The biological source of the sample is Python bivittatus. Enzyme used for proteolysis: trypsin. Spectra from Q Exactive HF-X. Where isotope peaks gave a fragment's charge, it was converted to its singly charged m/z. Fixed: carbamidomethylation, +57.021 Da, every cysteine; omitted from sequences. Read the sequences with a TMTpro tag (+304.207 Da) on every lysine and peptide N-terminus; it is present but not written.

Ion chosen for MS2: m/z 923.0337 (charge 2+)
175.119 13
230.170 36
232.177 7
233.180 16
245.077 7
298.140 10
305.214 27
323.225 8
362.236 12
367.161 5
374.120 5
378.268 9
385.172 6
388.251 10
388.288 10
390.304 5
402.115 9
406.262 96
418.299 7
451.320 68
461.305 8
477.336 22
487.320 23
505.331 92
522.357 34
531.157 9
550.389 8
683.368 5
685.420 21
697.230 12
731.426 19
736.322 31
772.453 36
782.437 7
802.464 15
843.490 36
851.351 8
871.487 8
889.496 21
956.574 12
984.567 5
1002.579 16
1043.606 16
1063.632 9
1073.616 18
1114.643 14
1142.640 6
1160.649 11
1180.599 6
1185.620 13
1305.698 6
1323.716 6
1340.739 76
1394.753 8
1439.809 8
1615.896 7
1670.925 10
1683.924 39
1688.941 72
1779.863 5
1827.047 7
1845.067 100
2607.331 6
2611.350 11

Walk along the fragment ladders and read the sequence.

The precursor is at m/z 923.0337, its charge is 2+, and its neutral mass is 1844.053 Da.

Series: y; read from: C-terminus; start: water plus a proton (19.018):
y1 451.320: +432.302 = K(+304.21)
y2 522.357: +71.037 = A
y3 685.420: +163.063 = Y
y4 772.453: +87.033 = S
y5 843.490: +71.037 = A
y6 956.574: +113.084 = L/I
y7 1043.606: +87.032 = S
y8 1114.643: +71.037 = A
y10 1340.739: +226.096 = a gap that could be E + P
y11 1439.809: +99.070 = V
MH+ exceeds the last y ion by 405.25, corresponding to T with the terminal +304.21

b ions in order from the N-terminus, measured from a proton (1.007):
b1 406.262: +405.255 = T with the terminal +304.21
b2 505.331: +99.069 = V
b4 731.426: +226.095 = a gap that could be E + P
b5 802.464: +71.038 = A
b6 889.496: +87.032 = S
b7 1002.579: +113.083 = L/I
b8 1073.616: +71.037 = A
b9 1160.649: +87.033 = S
b10 1323.716: +163.067 = Y
b11 1394.753: +71.037 = A
Beyond the last b ion, up to the whole peptide (MH+, less water): 432.30 = K(+304.21)

These steps get as far as TV<gap 226.095>ASLASYAK, leaving the gaps open. Each L may be isoleucine.

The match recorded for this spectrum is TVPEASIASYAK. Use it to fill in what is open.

Gap 226.095 -> PE (226.095)
Calculated mass 1844.054 Da; observed 1844.053 Da.

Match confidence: 0.99
Marked peaks: 298.14 [internal PEA]; 305.21 [intact tag]; 378.27 [a(1)]; 385.17 [internal PEAS]; 406.26 [b(1)]; 451.32 [y(1)]; 477.34 [a(2)]; 487.32 [b(2)-H2O]; 505.33 [b(2)]; 522.36 [y(2)]; 685.42 [y(3)]; 731.43 [b(4)]; 772.45 [y(4)]; 802.46 [b(5)]; 843.49 [y(5)]; 871.49 [b(6)-H2O]; 889.50 [b(6)]; 956.57 [y(6)]; 984.57 [b(7)-H2O]; 1002.58 [b(7)]; 1043.61 [y(7)]; 1073.62 [b(8)]; 1114.64 [y(8)]; 1142.64 [b(9)-H2O]; 1160.65 [b(9)]; 1305.70 [b(10)-H2O]; 1323.72 [b(10)]; 1340.74 [y(10)]; 1394.75 [b(11)]; 1439.81 [y(11)]; 1845.07 [parent]